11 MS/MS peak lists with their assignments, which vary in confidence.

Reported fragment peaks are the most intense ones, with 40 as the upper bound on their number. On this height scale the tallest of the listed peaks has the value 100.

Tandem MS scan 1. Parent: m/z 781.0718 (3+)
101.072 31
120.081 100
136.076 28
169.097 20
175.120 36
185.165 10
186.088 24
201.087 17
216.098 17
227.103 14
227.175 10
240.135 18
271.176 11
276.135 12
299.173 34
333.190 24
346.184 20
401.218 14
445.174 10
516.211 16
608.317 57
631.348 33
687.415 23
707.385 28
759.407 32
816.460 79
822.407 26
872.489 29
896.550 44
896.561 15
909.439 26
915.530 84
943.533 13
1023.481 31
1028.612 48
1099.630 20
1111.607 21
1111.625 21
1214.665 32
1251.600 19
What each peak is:
175.120 y1 +R
608.317 y5
707.385 y6 +V
822.407 y7 +D
909.439 y8 +S
1023.481 y9 +N
1251.600 y11 +DL
299.173 b3 +LGQ
271.176 a3
101.072 Imm-Q
120.081 Imm-F
Assignment: LGQLAAFQFIDLNSDVSAFQR at M+1 (90%)
Chemical formula: C106H162N28O32; Explained intensity: 35%; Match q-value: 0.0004

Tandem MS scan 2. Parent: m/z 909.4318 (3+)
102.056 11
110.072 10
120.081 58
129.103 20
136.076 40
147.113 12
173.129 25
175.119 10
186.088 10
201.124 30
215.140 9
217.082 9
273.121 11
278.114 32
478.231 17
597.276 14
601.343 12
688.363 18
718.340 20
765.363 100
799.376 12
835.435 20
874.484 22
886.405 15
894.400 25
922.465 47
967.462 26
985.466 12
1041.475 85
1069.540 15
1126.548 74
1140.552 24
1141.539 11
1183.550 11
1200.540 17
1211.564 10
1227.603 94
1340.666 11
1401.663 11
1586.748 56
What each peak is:
147.113 y1 +K
597.276 y5
765.363 y7 +PA
894.400 y8 +E
1041.475 y9 +F
1140.552 y10 +V
1211.564 y11 +A
799.376 b6
886.405 b7 +S
985.466 b8 +V
1401.663 b12
1586.748 b14 +NA
129.103 y1-H2O
967.462 b8-H2O
1183.550 b10-H2O
173.129 int. LS-CO
186.088 int. NA
201.124 int. LS
217.082 int. SE
273.121 int. SNA
102.056 Imm-E
110.072 Imm-H
120.081 Imm-F
136.076 Imm-Y
Assignment: AYH(cam)EQLSVSEISNAVFEPASMMTK (35%)

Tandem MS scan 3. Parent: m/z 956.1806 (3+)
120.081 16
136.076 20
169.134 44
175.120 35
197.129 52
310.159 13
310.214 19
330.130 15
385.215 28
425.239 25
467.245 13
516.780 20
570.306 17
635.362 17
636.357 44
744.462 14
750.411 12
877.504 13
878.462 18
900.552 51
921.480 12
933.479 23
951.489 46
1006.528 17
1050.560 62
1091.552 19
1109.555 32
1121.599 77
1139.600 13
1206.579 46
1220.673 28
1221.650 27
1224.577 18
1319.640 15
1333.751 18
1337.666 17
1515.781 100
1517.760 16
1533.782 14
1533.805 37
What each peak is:
175.120 y1 +R
921.480 y7
1109.555 y9 +ST
1206.579 y10 +D(-h2o)
1319.640 y11 +I
1515.781 y13 +PV
1139.600 b12
385.215 y3-H2O
1091.552 y9-H2O
750.411 b7-H2O
951.489 b10-H2O
1050.560 b11-H2O
1121.599 b12-H2O
1220.673 b13-H2O
1221.650 b13-NH3
1333.751 b14-H2O
169.134 int. PV-CO
197.129 int. PV
310.214 int. VLP
136.076 Imm-Y
Assignment: QILGQLDGGSVAVLPVID(-h2o)STNQYLLDR (30%)

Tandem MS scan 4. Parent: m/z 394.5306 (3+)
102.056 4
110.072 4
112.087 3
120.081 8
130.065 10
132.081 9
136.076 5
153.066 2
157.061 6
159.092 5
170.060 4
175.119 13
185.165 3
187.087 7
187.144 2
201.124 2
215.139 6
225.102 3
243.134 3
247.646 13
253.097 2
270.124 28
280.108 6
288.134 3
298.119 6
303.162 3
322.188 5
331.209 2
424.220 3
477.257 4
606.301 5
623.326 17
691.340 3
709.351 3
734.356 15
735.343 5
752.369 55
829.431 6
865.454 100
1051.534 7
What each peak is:
175.119 y1 +R
247.646 y3^2+ +YR
623.326 y4 +E
752.369 y5 +E
865.454 y6 +L
1051.534 y7 +W
477.257 y3-NH3
606.301 y4-NH3
303.162 y4-H2O^2+
734.356 y5-H2O
735.343 y5-NH3
424.220 y6-H2O^2+
298.119 b2-H2O
102.056 a1
288.134 a2
215.139 int. LE-CO
243.134 int. LE
112.087 Imm-R-NH3
136.076 Imm-Y
159.092 Imm-W
Assignment: EWLEEYRR at M+1 (99%)
Chemical formula: C53H77N15O16; Explained intensity: 71%; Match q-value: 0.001

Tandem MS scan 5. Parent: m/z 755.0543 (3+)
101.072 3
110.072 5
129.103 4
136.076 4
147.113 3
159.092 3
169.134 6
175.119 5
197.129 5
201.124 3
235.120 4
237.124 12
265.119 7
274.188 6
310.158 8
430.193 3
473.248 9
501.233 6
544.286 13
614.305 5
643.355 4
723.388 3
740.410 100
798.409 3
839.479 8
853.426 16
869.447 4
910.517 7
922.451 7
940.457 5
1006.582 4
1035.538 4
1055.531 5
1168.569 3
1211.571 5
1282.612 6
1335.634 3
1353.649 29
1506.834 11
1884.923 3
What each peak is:
175.119 y1 +R
473.248 y4 +PSN
544.286 y5 +A
643.355 y6 +V
740.410 y7 +P
839.479 y8 +V
910.517 y9 +A
853.426 b6
940.457 b7 +S
1168.569 b9 +ID
1282.612 b10 +N
1353.649 b11 +A
922.451 b7-H2O
1035.538 b8-H2O
1335.634 b11-H2O
169.134 int. VP-CO
197.129 int. VP
201.124 int. IS
430.193 int. SIDN
101.072 Imm-Q
Assignment: AADQK(bio)ISIDNAAVPVAPSNR (50%)

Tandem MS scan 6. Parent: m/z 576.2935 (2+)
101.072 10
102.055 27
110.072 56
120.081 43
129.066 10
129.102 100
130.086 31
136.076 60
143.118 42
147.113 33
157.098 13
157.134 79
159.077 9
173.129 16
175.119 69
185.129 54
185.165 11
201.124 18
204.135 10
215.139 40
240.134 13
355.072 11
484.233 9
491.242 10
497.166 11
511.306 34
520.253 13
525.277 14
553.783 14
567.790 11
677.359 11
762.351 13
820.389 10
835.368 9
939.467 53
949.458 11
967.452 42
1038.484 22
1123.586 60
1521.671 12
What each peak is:
147.113 y1 +K
204.135 y2 +G
967.452 y10
484.233 y10^2+
1038.484 y11 +A
185.129 b2 +LA
835.368 b9
129.102 y1-H2O
130.086 y1-NH3
949.458 y10-H2O
157.134 a2
110.072 Imm-H
Assignment: LASGHNTN(-nh3)GLGK (20%); or LASGHN(-nh3)TNGLGK (20%)
The site of the modification is ambiguous.

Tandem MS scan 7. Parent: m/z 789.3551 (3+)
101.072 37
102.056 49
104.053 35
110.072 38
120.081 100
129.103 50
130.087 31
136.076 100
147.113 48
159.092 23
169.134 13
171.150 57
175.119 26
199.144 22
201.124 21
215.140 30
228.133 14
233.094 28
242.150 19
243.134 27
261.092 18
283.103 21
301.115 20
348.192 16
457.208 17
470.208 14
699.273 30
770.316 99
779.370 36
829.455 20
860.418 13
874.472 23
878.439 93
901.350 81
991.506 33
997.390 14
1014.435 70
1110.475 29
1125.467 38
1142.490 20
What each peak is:
147.113 y1 +K
470.208 y3 +C(cam)Y
699.273 y5 +ND
770.316 y6 +A
901.350 y7 +M
1014.435 y8 +L
1142.490 y9 +Q
261.092 b2 +ME
997.390 b9
1110.475 b10 +I
129.103 y1-H2O
130.087 y1-NH3
1125.467 y9-NH3
233.094 a2
228.133 int. NI
242.150 int. LQ
301.115 int. AND
101.072 Imm-Q
102.056 Imm-E
104.053 Imm-M
120.081 Imm-F
136.076 Imm-Y
Assignment: METSAESFNILQLMANDC(cam)YK at M+1 (99%)
Chemical formula: C100H157N25O35S3; Explained intensity: 64%; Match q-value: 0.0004

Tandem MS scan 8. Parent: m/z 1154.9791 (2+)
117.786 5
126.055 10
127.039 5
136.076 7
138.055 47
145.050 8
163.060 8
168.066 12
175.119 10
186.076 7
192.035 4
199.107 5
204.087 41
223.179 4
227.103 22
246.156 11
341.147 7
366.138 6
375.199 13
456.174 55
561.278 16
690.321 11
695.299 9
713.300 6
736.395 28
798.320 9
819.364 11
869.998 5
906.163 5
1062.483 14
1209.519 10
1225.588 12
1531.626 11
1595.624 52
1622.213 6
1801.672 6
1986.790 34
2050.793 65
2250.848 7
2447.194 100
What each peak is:
175.119 y1 +R
246.156 y2 +A
375.199 y3 +E
561.278 y4 +W
690.321 y5 +E
819.364 y6 +E
1062.483 y9 +GSV
1209.519 y10 +M(ox)
1595.624 y13 +PEC(cam)
798.320 y13^2+
2050.793 y17
713.300 b7
695.299 b7-H2O
341.147 int. PEN
456.174 int. PEND
Assignment: VGTPENDPEC(cam)M(ox)GSVEEWEAR at M+1 (99%)
Chemical formula: C94H142N26O38S2; Explained intensity: 43%; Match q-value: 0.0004

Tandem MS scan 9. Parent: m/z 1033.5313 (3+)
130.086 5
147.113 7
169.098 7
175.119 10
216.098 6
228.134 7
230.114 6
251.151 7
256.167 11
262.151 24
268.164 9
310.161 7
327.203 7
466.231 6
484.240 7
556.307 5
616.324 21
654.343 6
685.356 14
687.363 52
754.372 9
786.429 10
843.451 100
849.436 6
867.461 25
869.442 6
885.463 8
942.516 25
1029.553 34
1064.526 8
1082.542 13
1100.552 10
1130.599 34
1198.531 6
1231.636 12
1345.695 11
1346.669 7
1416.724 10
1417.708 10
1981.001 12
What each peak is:
175.119 y1 +R
262.151 y2 +S
616.324 y3 +K(bio)
687.363 y4 +A
786.429 y5 +V
843.451 y6 +G
942.516 y7 +V
1029.553 y8 +S
1130.599 y9 +T
1231.636 y10 +T
1345.695 y11 +N
1416.724 y12 +A
256.167 b3 +AAL
327.203 b4 +A
556.307 b6 +TQ
685.356 b7 +E
885.463 b9 +SI
1100.552 b11 +SQ
1981.001 y18-H2O
754.372 b8-H2O
867.461 b9-H2O
1082.542 b11-H2O
169.098 int. PA
216.098 int. SQ
228.134 int. GVA
230.114 int. TQ
268.164 int. PAV
484.240 int. PAVSE
Assignment: AALATQESISQPAVSEVANTTSVGVAK(bio)SR (90%)
Chemical formula: C130H220N38O47S; Explained intensity: 86%; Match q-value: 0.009

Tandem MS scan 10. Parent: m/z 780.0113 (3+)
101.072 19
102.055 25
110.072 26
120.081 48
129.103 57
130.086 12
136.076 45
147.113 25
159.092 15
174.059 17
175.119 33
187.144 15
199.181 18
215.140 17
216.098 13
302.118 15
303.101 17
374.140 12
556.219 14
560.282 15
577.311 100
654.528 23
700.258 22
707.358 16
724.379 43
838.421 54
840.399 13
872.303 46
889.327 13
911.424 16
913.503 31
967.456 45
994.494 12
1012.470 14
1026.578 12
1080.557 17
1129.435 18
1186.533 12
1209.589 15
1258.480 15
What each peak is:
175.119 y1 +R
577.311 y5
724.379 y6 +F
838.421 y7 +N
967.456 y8 +E
1080.557 y9 +L
1209.589 y10 +E
700.258 b6
872.303 b8 +GD
1129.435 b10 +KE
1258.480 b11 +E
560.282 y5-NH3
707.358 y6-NH3
556.219 b10-H2O^2+
102.055 Imm-E
120.081 Imm-F
Assignment: SDN(-nh3)REDGDKEELENFPFSAR (35%)

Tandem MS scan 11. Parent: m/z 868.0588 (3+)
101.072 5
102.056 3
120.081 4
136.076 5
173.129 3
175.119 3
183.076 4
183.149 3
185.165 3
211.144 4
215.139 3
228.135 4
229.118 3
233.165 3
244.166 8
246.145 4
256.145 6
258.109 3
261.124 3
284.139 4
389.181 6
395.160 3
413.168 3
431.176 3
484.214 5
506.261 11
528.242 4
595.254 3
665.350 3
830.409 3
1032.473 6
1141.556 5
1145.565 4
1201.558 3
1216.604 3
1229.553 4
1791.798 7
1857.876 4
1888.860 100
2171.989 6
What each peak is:
175.119 y1 +R
595.254 y4 +QM(diox)E
484.214 y7^2+ +KED
1791.798 y15
1888.860 y16 +P
2171.989 y18 +PW
1201.558 y20^2+ +TE
431.176 b4
183.076 b2-H2O
413.168 b4-H2O
102.056 a1
229.118 int. LD
256.145 int. PW-CO
258.109 int. DAA
284.139 int. PW
665.350 int. PPELLD
101.072 Imm-Q
Assignment: EATEPWPPELLDAADKEDQM(diox)ER (40%)

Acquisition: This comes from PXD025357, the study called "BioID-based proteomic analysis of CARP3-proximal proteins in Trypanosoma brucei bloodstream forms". Organism(s): Trypanosoma brucei. Peptides were produced with trypsin as the protease. MS used: Q Exactive. Note that fragments of known charge are reported as if singly charged.